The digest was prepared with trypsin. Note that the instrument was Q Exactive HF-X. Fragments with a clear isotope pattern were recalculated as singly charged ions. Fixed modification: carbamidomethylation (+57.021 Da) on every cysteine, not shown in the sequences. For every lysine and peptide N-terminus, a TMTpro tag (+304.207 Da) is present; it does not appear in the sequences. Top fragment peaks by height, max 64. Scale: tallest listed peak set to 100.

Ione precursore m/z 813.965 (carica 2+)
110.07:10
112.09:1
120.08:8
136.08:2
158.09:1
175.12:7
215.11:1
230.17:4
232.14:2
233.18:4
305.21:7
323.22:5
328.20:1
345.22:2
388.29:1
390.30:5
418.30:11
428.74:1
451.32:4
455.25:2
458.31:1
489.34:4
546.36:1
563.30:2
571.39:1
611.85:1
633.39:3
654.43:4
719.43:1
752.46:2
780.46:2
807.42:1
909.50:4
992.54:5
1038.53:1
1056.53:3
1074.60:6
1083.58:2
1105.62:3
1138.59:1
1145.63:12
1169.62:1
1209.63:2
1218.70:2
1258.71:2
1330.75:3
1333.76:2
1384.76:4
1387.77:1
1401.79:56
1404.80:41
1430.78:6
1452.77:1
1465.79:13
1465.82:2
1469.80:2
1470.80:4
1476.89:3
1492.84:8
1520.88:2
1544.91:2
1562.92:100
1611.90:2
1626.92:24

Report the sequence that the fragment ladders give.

Taking the precursor at m/z 813.965 with its charge of 2+, we get a neutral mass of 1625.915 Da.

The y ladder begins at 19.018 (water plus a proton) and is read from the C-terminus:
y1 175.12: +156.10 = R
y2 232.14: +57.02 = G
y3 345.22: +113.08 = L/I
y4 458.31: +113.09 = L/I
y5 571.39: +113.08 = L/I
y? 1138.59: +567.20 = a stretch of undetermined residues
y? 1209.63: +71.04 = A
Whole peptide (MH+) minus the last y ion: 417.29 = L/I with the terminal +304.21

The b series goes from the N-terminus, and its starting value is a proton (1.007):
b1 418.30: +417.29 = L/I with the terminal +304.21
b2 489.34: +71.04 = A
b3 546.36: +57.02 = G
b4 633.39: +87.03 = S
b5 780.46: +147.07 = F
b6 909.50: +129.04 = E
b7 1056.53: +147.03 = M(+15.99)
b8 1169.62: +113.09 = L/I

The matching sequence is LAGSFEM(+15.99)LIIGR, which has a calculated mass of 1625.914 Da. Note that the steps do not separate L from I.

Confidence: very high
Interpreted peaks: {"175.12": "y1", "232.14": "y2", "345.22": "y3", "458.31": "y4", "571.39": "y5", "1138.59": "y10", "1209.63": "y11", "418.30": "b1", "489.34": "b2", "546.36": "b3", "633.39": "b4", "780.46": "b5", "909.50": "b6", "1056.53": "b7", "1169.62": "b8", "158.09": "y1-NH3", "215.11": "y2-NH3", "328.20": "y3-NH3", "654.43": "y6-CH4SO", "1074.60": "y10-CH4SO", "1145.63": "y11-CH4SO", "992.54": "b7-CH4SO", "1038.53": "b7-H2O", "1105.62": "b8-CH4SO", "1218.70": "b9-CH4SO", "390.30": "a1", "752.46": "a5", "1626.92": "prec", "112.09": "imm R-NH3", "120.08": "imm F", "305.21": "cleaved tag"}